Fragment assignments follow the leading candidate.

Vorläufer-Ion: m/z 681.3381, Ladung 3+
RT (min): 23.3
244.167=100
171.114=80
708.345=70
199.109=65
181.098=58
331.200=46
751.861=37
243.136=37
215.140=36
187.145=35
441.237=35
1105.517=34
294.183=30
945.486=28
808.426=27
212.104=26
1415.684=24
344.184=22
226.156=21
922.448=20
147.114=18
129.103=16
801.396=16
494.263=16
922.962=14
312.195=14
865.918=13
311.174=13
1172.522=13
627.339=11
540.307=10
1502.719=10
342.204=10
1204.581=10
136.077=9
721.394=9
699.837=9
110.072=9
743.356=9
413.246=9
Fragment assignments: 147.114: y1 +K; 244.167: y2 +P; 331.200: y3 +S; 494.263: y4 +Y; 721.394: y6 +NI; 808.426: y7 +S; 945.486: y8 +H; 1105.517: y9 +C(+57.02); 1204.581: y10 +V; 1415.684: y12 +PN; 708.345: y12++; 1502.719: y13 +S; 751.861: y13++; 801.396: y14++ +V; 865.918: y15++ +E; 199.109: b2 +PT; 312.195: b3 +L; 441.237: b4 +E; 540.307: b5 +V; 627.339: b6 +S; 129.103: y1-H2O; 226.156: y2-H2O; 699.837: y12-NH3++; 181.098: b2-H2O; 294.183: b3-H2O; 171.114: a2; 413.246: a4; 187.145: int(TL-CO); 212.104: int(PN); 215.140: int(TL); 243.136: int(LE); 311.174: int(PNV); 342.204: int(LEV); 344.184: int(TLE); 110.072: imm H; 136.077: imm Y
Proposed peptide: PTLEVSPNVC(+57.02)HSNIYSPK (99%)
Chemical formula: C89H140N24O29S; Calculated monoisotopic mass: 2040.9939 Da; Matched intensity: 95%; Source protein: B-cell lymphoma 6 protein (BCL6, P41182); Location: 245-262; Organism: Homo sapiens; Precursor neutral mass: 2040.992 Da

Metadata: Organism of origin: Homo sapiens. Peptides were produced with trypsin as the protease. Spectra from Orbitrap Fusion Lumos, fragmentation method HCD.